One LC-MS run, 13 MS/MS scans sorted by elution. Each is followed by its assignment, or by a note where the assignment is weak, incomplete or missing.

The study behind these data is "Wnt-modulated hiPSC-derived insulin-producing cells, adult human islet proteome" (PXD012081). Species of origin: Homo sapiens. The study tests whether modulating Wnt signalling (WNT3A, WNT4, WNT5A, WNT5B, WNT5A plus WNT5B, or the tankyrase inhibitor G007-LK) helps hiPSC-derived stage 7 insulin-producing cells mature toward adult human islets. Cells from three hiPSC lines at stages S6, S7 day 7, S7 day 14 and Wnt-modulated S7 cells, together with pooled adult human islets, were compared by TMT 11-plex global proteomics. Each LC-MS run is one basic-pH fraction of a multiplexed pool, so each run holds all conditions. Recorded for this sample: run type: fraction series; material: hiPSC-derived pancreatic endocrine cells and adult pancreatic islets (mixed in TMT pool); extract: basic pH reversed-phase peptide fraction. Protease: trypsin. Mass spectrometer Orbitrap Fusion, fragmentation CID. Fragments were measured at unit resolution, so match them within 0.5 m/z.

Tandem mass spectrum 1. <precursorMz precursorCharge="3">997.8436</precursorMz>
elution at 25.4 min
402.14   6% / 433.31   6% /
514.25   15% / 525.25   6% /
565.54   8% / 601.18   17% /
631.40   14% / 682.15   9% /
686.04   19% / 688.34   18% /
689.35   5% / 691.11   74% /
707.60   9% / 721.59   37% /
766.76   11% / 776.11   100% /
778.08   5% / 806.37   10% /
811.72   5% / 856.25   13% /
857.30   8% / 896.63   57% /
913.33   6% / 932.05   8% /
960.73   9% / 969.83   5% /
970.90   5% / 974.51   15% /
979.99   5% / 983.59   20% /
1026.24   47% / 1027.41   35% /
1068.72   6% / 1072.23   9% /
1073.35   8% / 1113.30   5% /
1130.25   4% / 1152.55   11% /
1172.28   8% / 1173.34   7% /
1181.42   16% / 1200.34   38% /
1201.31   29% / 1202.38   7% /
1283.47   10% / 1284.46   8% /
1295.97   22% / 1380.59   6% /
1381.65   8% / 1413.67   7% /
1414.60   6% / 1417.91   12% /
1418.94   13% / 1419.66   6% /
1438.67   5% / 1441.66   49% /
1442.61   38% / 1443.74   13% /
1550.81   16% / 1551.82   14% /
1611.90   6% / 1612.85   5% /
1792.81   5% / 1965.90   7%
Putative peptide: (tmt)-GDRGETGAVGAP(ox)GAP(ox)GPP(ox)GSP(ox)GPAGPTGK(tmt) (confidence 0.70)
Fragment annotation: 402.14: b2 | 433.31: y2 | 514.25: y9^2 | 565.54: b10^2 | 601.18: b11^2 | 631.40: y4 | 686.04: b13^2 | 688.34: y5 | 689.35: y5 isotope | 691.11: y13^2 | 721.59: b14^2 | 766.76: y15-18^2 | 776.11: y15^2 | 778.08: b15^2 | 806.37: b16^2 | 811.72: y16^2 | 856.25: y7 | 857.30: y7 isotope | 896.63: y18^2 | 913.33: y8 | 932.05: y19^2 | 960.73: y20^2 | 974.51: b20-18^2 | 983.59: b20^2 | 1026.24: y9 | 1027.41: y9 isotope | 1068.72: b22^2 | 1152.55: b24^2 or y11-18 | 1181.42: b25^2 | 1200.34: b11 | 1201.31: b11 isotope | 1283.47: y12 | 1284.46: y12 isotope | 1295.97: y27^2 | 1380.59: y13 | 1419.66: y14-18 | 1441.66: b14 | 1442.61: b14 isotope | 1550.81: y15 | 1551.82: y15 isotope | 1611.90: b16 | 1612.85: b16 isotope | 1965.90: b20

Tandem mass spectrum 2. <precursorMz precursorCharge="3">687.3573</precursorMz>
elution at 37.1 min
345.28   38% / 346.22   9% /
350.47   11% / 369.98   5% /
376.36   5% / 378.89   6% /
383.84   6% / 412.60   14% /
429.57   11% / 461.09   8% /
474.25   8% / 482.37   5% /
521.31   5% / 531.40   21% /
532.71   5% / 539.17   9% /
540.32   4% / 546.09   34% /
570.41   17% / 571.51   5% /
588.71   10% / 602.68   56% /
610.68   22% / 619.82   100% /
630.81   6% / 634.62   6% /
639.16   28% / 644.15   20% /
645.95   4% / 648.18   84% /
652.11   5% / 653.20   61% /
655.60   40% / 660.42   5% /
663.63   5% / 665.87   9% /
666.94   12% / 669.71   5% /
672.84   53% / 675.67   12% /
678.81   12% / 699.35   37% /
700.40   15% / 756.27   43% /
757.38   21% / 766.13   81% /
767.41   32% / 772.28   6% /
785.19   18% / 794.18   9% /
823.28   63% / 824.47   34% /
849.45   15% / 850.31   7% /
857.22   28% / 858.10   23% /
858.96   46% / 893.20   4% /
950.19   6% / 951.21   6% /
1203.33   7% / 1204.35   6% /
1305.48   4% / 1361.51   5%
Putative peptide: (tmt)-GP(ox)P(ox)GPVGPP(ox)GLTGPAGEP(ox)GR (confidence 0.55); else (tmt)-GPP(ox)GP(ox)VGPP(ox)GLTGPAGEP(ox)GR (confidence 0.10)
The site of the modification is ambiguous.
Fragment annotation (best match): 345.28: y3 | 350.47: y7^2 | 378.89: y8^2 | 429.57: y9^2 | 474.25: y4 | 531.40: y5 | 546.09: b10^2 | 570.41: b4 | 571.51: b4 isotope | 602.68: b11^2 | 644.15: b12-18^2 | 648.18: y14^2 | 653.20: b12^2 | 699.35: y7 | 700.40: y7 isotope | 756.27: y8 | 757.38: y8 isotope | 785.19: b16-18^2 | 794.18: b16^2 | 823.28: b7 | 824.47: b7 isotope | 849.45: b17-18^2 | 857.22: y9

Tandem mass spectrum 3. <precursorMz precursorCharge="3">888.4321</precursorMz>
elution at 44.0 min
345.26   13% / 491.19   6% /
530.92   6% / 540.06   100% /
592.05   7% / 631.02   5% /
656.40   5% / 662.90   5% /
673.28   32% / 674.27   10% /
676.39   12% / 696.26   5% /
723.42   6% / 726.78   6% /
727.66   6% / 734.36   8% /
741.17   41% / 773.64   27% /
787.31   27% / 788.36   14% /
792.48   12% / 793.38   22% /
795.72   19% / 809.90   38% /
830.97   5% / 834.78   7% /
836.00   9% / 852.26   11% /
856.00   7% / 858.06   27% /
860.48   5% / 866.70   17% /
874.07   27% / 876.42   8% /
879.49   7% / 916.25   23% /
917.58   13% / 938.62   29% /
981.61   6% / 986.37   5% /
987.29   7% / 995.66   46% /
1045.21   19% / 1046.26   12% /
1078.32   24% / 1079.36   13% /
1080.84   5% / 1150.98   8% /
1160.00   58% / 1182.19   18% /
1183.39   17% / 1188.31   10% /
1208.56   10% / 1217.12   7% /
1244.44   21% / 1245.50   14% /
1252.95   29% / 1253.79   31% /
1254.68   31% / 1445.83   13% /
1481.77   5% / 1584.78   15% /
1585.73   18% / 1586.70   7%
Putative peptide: (tmt)-DGFK(tmt)GDLC(cam)EHEENPC(cam)QLR via the M+1 peak (confidence 0.95)
Molecular formula: C106[13C]8H178N30[15N]2O37S2
Calculated monoisotopic mass: 2661.2681 Da
Matched intensity: 61%
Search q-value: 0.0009
Order not shown by the fragments: G2-D6, P14-Q16
Fragment annotation: 345.26: b1 | 491.19: y11^3 | 540.06: b10^3 or b6^2 | 656.40: y10^2 | 673.28: y5 | 674.27: y5 isotope | 676.39: b8^2 | 741.17: b9^2 | 773.64: y17^3 | 787.31: y6 | 788.36: y6 isotope | 792.48: b16^3 or y12^2 | 809.90: b10^2 | 874.07: b11^2 | 916.25: y7 | 938.62: b12^2 | 986.37: b13-18^2 | 995.66: b13^2 | 1045.21: y8 | 1046.26: y8 isotope | 1078.32: b6 | 1079.36: b6 isotope | 1160.00: y17^2 | 1182.19: y9 | 1183.39: y9 isotope | 1188.31: b16^2 | 1244.44: b17^2

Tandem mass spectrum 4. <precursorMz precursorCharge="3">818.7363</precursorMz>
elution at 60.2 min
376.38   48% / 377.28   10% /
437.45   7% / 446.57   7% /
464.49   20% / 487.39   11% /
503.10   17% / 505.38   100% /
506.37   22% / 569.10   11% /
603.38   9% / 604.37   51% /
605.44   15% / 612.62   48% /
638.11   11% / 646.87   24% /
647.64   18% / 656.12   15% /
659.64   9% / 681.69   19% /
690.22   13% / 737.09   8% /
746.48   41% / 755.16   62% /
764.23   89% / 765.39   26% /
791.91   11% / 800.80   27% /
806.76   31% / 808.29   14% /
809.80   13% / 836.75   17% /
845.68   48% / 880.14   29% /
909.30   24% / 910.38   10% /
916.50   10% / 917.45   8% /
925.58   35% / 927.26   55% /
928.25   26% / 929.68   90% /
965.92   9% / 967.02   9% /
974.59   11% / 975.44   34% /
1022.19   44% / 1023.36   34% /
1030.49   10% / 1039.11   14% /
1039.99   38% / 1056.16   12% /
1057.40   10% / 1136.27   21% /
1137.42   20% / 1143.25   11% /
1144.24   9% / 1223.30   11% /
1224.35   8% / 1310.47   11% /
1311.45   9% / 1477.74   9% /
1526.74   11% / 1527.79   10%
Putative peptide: (tmt)-AYQDTTLNSSSEYC(cam)VEK(tmt) via the M+1 peak (confidence 0.85); else (tmt)-AYQDTTLN(deam)SSSEYC(cam)VEK(tmt) (confidence 0.10)
The extra dalton could be deamidation or an isotope peak.
Molecular formula: C99[13C]8H167N23[15N]2O38S
Calculated monoisotopic mass: 2452.1834 Da
Matched intensity: 63%
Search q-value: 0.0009
Order not shown by the fragments: A1-T5
Fragment annotation (best match): 376.38: y1 | 377.28: y1 isotope | 505.38: y2 | 506.37: y2 isotope | 569.10: b8^2 | 603.38: b9-18^2 | 604.37: y3 | 605.44: y3 isotope | 612.62: b9^2 | 646.87: b10-18^2 | 656.12: b10^2 | 659.64: y9^2 | 690.22: b4-17 or b11-18^2 | 764.23: y4 | 765.39: y4 isotope | 808.29: b5 | 845.68: b13^2 | 909.30: b6 | 910.38: b6 isotope | 916.50: b14-18^2 | 925.58: b14^2 | 927.26: y5 | 928.25: y5 isotope | 965.92: b15-18^2 | 975.44: b15^2 | 1022.19: b7 | 1023.36: b7 isotope | 1030.49: b16-18^2 | 1056.16: y6 | 1136.27: b8 | 1143.25: y7 | 1144.24: y7 isotope | 1223.30: b9 | 1224.35: b9 isotope | 1310.47: b10 | 1311.45: b10 isotope | 1526.74: b12 | 1527.79: b12 isotope

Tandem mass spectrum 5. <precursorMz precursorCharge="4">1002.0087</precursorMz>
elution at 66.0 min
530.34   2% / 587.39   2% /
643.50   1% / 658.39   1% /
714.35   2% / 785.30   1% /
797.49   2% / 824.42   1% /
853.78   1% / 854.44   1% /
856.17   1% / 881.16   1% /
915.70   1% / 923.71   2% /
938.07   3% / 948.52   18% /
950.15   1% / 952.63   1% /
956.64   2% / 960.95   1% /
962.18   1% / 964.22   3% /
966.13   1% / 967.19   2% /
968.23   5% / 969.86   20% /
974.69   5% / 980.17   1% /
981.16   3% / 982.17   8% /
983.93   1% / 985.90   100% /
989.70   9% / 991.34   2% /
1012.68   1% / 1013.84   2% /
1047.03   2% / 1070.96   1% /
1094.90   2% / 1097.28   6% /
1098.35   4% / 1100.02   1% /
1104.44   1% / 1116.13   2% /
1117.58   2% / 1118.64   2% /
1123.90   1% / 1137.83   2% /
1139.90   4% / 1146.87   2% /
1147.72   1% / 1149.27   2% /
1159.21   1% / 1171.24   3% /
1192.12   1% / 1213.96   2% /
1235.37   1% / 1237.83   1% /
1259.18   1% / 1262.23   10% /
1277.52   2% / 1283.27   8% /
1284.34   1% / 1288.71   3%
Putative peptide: (tmt)-AEAAAAAM(ox)ATPARPGEAEDAAERPLQDEPAAAAGPGK(tmt) via the M+1 peak (confidence 0.60); else (tmt)-AEAAAAAMATPARP(ox)GEAEDAAERPLQDEPAAAAGPGK(tmt) via the M+1 peak (confidence 0.25)
The site of the modification is ambiguous.
Fragment annotation (best match): 968.23: y9 | 969.86: b27^3 | 989.70: y18^2 | 1013.84: b19^2 | 1097.28: y10 | 1098.35: y10 isotope | 1137.83: y21-18^2 | 1146.87: y21^2 | 1149.27: b22^2 | 1288.71: y24^2

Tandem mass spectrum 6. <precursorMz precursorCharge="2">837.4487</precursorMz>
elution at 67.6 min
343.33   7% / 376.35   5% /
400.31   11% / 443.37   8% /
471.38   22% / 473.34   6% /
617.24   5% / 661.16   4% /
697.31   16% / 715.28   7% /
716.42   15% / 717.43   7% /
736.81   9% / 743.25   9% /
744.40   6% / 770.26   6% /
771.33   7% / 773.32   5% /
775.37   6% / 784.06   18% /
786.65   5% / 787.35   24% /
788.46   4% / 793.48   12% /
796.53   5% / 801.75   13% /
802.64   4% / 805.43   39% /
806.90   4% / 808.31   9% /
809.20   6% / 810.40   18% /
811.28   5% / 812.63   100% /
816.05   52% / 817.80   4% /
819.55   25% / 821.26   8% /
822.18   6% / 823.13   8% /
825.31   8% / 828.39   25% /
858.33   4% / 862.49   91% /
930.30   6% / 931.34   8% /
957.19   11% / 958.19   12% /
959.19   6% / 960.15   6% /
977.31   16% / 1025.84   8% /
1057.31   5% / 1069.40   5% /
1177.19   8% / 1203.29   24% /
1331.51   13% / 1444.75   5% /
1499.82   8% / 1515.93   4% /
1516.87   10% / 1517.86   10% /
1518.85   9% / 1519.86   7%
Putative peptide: (tmt)-LGAPEN(deam)SGISTLER (confidence 0.99)
Molecular formula: C68[13C]4H121N18[15N]O26
Calculated monoisotopic mass: 1672.8835 Da
Matched intensity: 42%
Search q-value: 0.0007
Order not shown by the fragments: P4-E5, G8-I9, S10-E13
Fragment annotation: 343.33: b1 | 400.31: b2 | 443.37: a3 | 471.38: b3 | 697.31: b5 | 775.37: y7 | 812.63: b6 | 828.39: p-18^2 | 862.49: y8 | 977.31: y9 | 1069.40: b9 | 1203.29: y11 | 1331.51: y13 | 1499.82: b13

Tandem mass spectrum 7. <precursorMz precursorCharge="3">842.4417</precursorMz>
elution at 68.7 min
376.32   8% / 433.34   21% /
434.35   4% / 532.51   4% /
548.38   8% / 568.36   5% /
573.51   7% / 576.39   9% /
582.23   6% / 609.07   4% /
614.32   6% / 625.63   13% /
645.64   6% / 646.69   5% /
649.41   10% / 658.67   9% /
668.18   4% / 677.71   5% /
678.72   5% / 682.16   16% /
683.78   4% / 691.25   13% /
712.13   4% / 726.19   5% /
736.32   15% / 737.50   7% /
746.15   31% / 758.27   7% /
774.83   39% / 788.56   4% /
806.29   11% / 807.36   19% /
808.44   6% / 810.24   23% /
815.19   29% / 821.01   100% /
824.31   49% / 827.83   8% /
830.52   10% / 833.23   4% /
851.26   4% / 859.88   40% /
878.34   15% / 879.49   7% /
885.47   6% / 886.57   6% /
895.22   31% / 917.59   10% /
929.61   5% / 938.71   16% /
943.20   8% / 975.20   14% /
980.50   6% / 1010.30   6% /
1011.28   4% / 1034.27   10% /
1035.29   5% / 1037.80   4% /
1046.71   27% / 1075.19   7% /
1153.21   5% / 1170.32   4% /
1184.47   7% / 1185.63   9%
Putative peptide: (tmt)-K(tmt)M(ox)ESLYQC(cam)GFDDTVK(tmt) via the M+1 peak (confidence 0.99)
Molecular formula: C102[13C]12H181N22[15N]3O34S2
Calculated monoisotopic mass: 2523.2958 Da
Matched intensity: 16%
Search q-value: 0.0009
Order not shown by the fragments: K1-Q7, G9-F10, T13-V14
Fragment annotation: 376.32: y1 | 576.39: y3 | 677.71: b7^2 | 691.25: y4 | 806.29: y5 | 859.88: b10^2 | 917.59: b11^2 | 975.20: b12^2 | 1010.30: y7 | 1011.28: y7 isotope | 1170.32: y8

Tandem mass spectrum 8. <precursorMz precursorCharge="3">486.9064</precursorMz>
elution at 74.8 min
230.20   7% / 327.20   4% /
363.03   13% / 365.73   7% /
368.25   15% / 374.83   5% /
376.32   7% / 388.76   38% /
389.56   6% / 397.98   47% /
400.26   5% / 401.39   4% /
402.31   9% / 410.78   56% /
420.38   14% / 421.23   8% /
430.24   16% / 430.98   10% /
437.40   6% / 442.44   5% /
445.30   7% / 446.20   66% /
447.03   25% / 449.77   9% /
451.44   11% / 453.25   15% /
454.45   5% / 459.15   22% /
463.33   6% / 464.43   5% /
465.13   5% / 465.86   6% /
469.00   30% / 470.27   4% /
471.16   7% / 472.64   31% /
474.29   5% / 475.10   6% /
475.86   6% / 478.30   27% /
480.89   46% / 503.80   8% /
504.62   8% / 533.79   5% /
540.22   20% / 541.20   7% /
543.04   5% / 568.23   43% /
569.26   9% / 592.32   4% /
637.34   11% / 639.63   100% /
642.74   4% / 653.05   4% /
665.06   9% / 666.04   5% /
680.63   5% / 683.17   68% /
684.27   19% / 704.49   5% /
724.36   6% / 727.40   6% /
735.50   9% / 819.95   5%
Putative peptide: (tmt)-FYVHN(deam)DMFR (confidence 0.99)
Molecular formula: C65[13C]4H96N15[15N]O17S
Calculated monoisotopic mass: 1457.6965 Da
Matched intensity: 39%
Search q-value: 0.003
Order not shown by the fragments: F1-Y2, M7-F8
Fragment annotation: 388.76: b4^2 | 410.78: y6^2 | 446.20: b5^2 | 453.25: y3 | 480.89: p-18^3 | 503.80: b6^2 | 540.22: b2 | 541.20: b2 isotope | 568.23: y4 | 642.74: b8^2 | 683.17: y5 | 684.27: y5 isotope

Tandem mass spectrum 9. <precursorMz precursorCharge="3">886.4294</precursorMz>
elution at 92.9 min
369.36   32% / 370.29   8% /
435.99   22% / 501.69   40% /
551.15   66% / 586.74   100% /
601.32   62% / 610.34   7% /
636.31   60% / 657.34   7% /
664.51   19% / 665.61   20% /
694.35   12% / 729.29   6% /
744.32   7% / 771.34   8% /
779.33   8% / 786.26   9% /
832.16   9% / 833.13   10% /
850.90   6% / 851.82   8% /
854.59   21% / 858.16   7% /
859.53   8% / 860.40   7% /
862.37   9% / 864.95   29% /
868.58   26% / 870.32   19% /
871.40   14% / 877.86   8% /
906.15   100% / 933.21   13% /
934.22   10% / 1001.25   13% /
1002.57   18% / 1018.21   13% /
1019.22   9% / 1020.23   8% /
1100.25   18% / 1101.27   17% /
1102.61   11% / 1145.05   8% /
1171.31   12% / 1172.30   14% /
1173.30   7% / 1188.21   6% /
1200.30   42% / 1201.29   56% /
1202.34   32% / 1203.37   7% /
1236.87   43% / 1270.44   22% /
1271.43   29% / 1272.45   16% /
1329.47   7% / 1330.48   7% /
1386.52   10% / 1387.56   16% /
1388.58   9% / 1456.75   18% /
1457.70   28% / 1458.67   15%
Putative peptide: (tmt)-QN(deam)PSDVMVAVGEPAVM(ox)EC(cam)QPPR (confidence 0.70); else (tmt)-QNPSDVMVAVGEPAVM(ox)EC(cam)QPPR via the M+1 peak (confidence 0.15)
The extra dalton could be deamidation or an isotope peak.
Fragment annotation (best match): 369.36: y3 | 370.29: y3 isotope | 501.69: b7^2 | 551.15: b8^2 | 586.74: b9^2 | 636.31: b10^2 | 665.61: y11^2 | 729.29: b12^2 | 744.32: a5 | 779.33: y14^2 | 786.26: y6 | 933.21: y7 | 1001.25: y18^2 or b17^2 | 1002.57: b7 | 1145.05: b19^2 | 1172.30: b9 | 1173.30: b9 isotope | 1200.30: y10 | 1271.43: b10 | 1272.45: b10 isotope | 1329.47: y11 | 1330.48: y11 isotope | 1386.52: y12 | 1457.70: b12 | 1458.67: b12 isotope

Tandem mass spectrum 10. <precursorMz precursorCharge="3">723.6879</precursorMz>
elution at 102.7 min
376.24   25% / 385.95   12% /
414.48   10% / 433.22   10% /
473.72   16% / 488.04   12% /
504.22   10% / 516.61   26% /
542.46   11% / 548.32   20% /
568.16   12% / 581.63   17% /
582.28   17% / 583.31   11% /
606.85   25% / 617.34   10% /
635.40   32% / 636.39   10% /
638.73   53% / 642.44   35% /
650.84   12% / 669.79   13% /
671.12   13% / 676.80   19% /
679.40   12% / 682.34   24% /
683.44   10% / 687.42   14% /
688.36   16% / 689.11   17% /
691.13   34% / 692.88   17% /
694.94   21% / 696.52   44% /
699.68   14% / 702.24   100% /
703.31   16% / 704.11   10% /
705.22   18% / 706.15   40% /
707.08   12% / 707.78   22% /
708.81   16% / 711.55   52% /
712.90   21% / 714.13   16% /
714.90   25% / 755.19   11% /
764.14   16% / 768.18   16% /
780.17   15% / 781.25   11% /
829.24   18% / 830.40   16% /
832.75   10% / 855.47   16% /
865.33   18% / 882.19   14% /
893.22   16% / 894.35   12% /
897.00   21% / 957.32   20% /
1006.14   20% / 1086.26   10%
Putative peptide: (tmt)-FQHQGFGMLLM(ox)EEAER via the M+1 peak (confidence 0.98)
Molecular formula: C92[13C]4H147N24[15N]O28S2
Calculated monoisotopic mass: 2167.0393 Da
Matched intensity: 15%
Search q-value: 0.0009
Order not shown by the fragments: F1-H3, F6-L9, M11-E12, E13-R16
Fragment annotation: 385.95: b4^2 | 414.48: b5^2 | 504.22: y4 | 638.73: b9^2 | 642.44: b3 | 694.94: b10^2 | 764.14: y13^2 | 780.17: y6 | 893.22: y7

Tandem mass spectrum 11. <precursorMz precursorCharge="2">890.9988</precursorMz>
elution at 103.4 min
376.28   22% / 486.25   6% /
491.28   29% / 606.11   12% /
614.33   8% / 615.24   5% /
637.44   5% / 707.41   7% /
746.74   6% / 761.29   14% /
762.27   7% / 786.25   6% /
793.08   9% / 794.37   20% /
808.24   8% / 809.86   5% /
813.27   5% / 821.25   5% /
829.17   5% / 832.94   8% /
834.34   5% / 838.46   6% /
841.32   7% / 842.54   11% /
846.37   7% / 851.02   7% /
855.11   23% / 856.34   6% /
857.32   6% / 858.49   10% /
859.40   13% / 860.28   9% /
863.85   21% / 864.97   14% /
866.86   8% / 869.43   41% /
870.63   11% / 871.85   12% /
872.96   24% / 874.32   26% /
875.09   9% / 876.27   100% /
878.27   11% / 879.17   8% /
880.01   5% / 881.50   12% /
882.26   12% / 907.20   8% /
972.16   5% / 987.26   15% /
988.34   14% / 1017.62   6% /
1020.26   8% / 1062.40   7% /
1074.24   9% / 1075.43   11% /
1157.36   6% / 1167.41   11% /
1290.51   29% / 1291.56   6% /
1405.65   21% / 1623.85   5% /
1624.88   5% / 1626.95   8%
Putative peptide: (tmt)-NAAQFLLSTN(deam)DK(tmt) (confidence 0.99)
Molecular formula: C73[13C]8H131N17[15N]2O25
Calculated monoisotopic mass: 1779.9773 Da
Matched intensity: 34%
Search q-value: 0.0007
Order not shown by the fragments: N1-A3
Fragment annotation: 376.28: y1 | 486.25: b3 | 491.28: y2 | 606.11: y3 | 614.33: b4 | 707.41: y4 | 761.29: b5 | 762.27: b5 isotope | 794.37: y5 | 846.37: a6 | 857.32: b6-17 | 874.32: b6 | 907.20: y6 | 987.26: b7 | 1020.26: y7 | 1074.24: b8 | 1167.41: y8 | 1290.51: b10 | 1291.56: b10 isotope | 1405.65: b11

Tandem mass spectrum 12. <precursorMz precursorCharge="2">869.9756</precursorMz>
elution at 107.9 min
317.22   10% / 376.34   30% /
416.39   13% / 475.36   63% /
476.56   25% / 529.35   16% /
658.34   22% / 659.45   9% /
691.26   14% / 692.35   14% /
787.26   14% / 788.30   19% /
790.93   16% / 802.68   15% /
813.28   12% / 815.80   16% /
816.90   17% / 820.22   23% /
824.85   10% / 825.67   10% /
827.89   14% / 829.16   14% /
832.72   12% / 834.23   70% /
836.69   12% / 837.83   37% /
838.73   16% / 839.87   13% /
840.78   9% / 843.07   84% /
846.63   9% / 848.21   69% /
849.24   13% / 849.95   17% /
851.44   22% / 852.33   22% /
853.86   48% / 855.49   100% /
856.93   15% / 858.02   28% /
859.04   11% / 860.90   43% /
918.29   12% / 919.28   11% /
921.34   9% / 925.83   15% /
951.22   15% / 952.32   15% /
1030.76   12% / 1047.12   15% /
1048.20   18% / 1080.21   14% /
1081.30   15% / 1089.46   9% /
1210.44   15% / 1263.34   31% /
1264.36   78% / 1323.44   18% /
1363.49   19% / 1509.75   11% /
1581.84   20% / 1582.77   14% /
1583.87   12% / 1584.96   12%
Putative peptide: (tmt)-SVLEEMETDVK(tmt) via the M+1 peak (confidence 0.99)
Molecular formula: C69[13C]8H130N14[15N]2O26S
Calculated monoisotopic mass: 1736.9272 Da
Matched intensity: 22%
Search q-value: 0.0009
Order not shown by the fragments: T8-D9
Fragment annotation: 317.22: b1 | 376.34: y1 | 416.39: b2 | 475.36: y2 | 529.35: b3 | 658.34: b4 | 659.45: b4 isotope | 691.26: y4 | 787.26: b5 | 820.22: y5 | 860.90: p-18^2 | 918.29: b6 | 951.22: y6 | 1263.34: b9

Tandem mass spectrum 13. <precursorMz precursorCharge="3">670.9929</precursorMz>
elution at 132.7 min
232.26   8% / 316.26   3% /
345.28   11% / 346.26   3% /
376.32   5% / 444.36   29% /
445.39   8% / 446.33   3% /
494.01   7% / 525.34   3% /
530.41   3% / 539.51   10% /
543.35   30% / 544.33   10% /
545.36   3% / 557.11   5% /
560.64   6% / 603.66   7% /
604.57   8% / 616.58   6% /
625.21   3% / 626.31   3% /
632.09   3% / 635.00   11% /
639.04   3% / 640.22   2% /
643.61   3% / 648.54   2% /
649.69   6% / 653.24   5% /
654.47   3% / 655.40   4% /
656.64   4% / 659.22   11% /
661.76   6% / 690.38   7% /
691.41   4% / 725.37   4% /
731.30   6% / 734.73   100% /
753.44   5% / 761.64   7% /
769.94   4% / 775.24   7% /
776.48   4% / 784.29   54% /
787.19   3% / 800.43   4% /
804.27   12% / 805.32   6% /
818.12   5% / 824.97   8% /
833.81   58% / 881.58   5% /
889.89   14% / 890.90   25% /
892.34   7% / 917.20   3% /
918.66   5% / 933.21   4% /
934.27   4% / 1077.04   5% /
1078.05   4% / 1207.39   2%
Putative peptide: (tmt)-EQEDC(cam)WENFVVLGR via the M+1 peak (confidence 0.99)
Molecular formula: C85[13C]4H133N22[15N]O28S
Calculated monoisotopic mass: 2008.9516 Da
Matched intensity: 61%
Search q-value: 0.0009
Order not shown by the fragments: E1-D4, C5-W6, G13-R14
Fragment annotation: 232.26: y2 | 345.28: y3 | 444.36: y4 | 445.39: y4 isotope | 525.34: y5-18 | 539.51: b6^2 | 543.35: y5 | 544.33: y5 isotope | 690.38: y6 | 691.41: y6 isotope | 731.30: b4 | 734.73: b9^2 | 784.29: b10^2 | 804.27: y7 | 805.32: y7 isotope | 833.81: b11^2 | 889.89: b12^2